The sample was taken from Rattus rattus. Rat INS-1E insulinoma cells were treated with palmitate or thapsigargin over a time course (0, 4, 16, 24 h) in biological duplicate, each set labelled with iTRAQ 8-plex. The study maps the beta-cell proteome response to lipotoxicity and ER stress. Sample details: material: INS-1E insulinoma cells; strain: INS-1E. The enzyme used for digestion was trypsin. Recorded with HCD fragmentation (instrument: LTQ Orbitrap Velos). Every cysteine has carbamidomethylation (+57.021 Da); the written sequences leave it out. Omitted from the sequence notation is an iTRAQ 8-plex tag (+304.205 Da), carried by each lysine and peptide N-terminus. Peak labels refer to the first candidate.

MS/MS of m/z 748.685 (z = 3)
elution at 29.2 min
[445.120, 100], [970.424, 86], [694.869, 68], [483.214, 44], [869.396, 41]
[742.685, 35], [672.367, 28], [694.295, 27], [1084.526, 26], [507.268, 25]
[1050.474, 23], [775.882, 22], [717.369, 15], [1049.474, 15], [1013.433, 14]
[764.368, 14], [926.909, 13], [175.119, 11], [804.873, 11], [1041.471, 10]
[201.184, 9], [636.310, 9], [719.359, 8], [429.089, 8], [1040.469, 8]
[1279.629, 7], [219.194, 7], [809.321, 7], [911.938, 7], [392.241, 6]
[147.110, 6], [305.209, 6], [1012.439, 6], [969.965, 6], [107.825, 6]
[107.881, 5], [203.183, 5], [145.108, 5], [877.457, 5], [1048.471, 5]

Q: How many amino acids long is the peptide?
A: The peptide is 17 residues long.

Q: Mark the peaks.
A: y1 (175.119); y6 (694.295); y7 (809.321); y8++ (483.214); y14++ (804.873); y15++ (869.396); y16++ (926.909); b1 (392.241); b2 (507.268); b3 (636.310); b4 (764.368); b5 (877.457); b9 (1279.629); b11++ (775.882); b14++ (911.938); prec-H2O+++ (742.685); cleaved tag (305.209)

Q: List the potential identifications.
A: SDEQLSSLDRDSGQCSR
Probability: 99%

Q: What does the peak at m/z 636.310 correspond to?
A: What appears at m/z 636.310 is b3, namely the first 3 residues (SDE), charge 1+.